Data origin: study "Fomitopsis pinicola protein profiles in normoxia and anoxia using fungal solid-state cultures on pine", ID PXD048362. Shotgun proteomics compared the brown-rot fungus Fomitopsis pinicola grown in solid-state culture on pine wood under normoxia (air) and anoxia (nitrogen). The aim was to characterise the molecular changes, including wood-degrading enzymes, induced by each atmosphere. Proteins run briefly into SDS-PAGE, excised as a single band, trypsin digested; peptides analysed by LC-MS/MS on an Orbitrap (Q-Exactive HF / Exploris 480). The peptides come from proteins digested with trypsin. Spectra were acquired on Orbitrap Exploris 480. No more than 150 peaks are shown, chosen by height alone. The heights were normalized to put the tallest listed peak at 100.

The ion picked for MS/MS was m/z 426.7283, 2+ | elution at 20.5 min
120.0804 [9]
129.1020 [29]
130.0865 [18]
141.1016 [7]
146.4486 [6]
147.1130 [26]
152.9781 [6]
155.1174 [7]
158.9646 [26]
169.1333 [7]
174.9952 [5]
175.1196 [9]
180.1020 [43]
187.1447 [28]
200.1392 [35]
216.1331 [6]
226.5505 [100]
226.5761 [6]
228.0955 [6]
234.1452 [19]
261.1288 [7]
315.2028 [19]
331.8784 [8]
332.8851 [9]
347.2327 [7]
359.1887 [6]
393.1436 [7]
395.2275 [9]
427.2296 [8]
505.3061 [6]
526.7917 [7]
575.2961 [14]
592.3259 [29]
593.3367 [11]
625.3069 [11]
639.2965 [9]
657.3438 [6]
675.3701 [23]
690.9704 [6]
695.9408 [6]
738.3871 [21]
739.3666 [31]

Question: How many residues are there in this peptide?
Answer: The peptide is 8 residues long.

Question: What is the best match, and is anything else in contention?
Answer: IM[Oxidation]SSALSK (prob. 99%)

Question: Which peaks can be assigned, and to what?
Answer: [(129.1020, "y1-H2O"), (130.0865, "y1-NH3"), (147.1130, "y1"), (216.1331, "y2-H2O"), (234.1452, "y2"), (261.1288, "b2"), (347.2327, "y3"), (393.1436, "int M[Oxidation]SSA"), (505.3061, "y5"), (575.2961, "y6-NH3"), (592.3259, "y6"), (675.3701, "y7-CH4SO"), (739.3666, "y7")]

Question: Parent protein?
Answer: Ribosomal protein L24 (DAEQUDRAFT_341162, A0A165PFC3, Daedalea quercina), residues 29 to 36; number of other genes with the same peptide: 1.

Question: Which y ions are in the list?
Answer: y1, y2, y3, y5, y6 and y7.